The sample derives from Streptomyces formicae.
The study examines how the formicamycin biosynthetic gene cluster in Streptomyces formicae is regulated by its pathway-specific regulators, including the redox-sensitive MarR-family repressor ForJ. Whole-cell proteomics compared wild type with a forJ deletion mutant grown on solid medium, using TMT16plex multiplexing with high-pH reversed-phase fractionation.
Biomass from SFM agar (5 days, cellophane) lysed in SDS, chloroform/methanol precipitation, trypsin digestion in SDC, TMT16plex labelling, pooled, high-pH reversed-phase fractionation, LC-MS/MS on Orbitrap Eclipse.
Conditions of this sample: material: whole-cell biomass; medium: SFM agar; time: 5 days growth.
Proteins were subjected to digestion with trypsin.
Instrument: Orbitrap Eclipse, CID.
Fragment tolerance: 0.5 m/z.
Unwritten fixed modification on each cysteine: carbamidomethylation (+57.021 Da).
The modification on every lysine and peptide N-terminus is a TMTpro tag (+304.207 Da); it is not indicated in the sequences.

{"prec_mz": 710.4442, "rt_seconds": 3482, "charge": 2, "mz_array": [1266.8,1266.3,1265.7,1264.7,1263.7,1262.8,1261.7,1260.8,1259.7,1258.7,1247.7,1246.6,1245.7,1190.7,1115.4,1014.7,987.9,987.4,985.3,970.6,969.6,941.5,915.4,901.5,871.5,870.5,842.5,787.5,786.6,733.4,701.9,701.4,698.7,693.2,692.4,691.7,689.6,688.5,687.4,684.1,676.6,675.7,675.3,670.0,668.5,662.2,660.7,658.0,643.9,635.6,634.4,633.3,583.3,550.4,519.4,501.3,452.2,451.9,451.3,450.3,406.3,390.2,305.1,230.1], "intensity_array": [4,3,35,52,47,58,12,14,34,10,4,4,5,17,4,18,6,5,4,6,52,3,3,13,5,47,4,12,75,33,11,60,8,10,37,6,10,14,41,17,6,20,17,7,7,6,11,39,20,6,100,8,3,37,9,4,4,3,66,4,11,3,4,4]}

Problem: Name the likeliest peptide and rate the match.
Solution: TLDVHVK, 99%

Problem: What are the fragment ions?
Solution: 406.3 b1, 451.3 y1, 501.3 b2-18, 519.4 b2, 550.4 y2, 634.4 b3, 687.4 y3, 688.5 y3 M+1, 701.4 prec-18(2+), 733.4 b4, 786.6 y4, 787.5 y4 M+1, 842.5 a5, 870.5 b5, 871.5 b5 M+1, 901.5 y5, 941.5 a6, 969.6 b6, 970.6 b6 M+1, 1014.7 y6